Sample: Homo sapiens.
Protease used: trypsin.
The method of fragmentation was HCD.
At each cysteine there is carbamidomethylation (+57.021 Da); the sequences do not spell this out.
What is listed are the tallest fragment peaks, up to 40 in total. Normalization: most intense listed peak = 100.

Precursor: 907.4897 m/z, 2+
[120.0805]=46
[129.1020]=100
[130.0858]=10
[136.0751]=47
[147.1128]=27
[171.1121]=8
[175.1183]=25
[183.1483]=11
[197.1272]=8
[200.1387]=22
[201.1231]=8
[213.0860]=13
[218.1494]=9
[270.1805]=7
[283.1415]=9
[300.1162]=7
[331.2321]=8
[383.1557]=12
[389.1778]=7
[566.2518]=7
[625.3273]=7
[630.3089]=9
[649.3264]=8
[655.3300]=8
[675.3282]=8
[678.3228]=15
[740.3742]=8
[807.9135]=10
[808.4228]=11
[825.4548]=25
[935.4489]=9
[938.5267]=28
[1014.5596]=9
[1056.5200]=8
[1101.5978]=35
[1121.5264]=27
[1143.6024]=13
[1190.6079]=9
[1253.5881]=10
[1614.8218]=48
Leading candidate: AKPDSTLYLSLMYLAK
Probability correct: 99%
Alternative assignments: n/a
Precursor error: -2.6 ppm | Bond coverage: 8 of 15 | Protein match: Integrator complex subunit 1 (INTS1, Q8N201) | Order taken from the database: A1-K2, P3-L7, S10-L11, M12-Y13
Annotated peaks: 129.10 -> y1-H2O, 1614.82 -> y14, 136.08 -> Y immonium, 1101.60 -> y9, 938.53 -> y8, 147.11 -> y1, 825.45 -> y7, 200.14 -> b2, 213.09 -> internal PD, 808.42 -> y7-NH3, 130.09 -> y1-NH3, 807.91 -> y14++, 218.15 -> y2, 201.12 -> y2-NH3, 331.23 -> y3, 300.12 -> internal PDS, 625.33 -> y5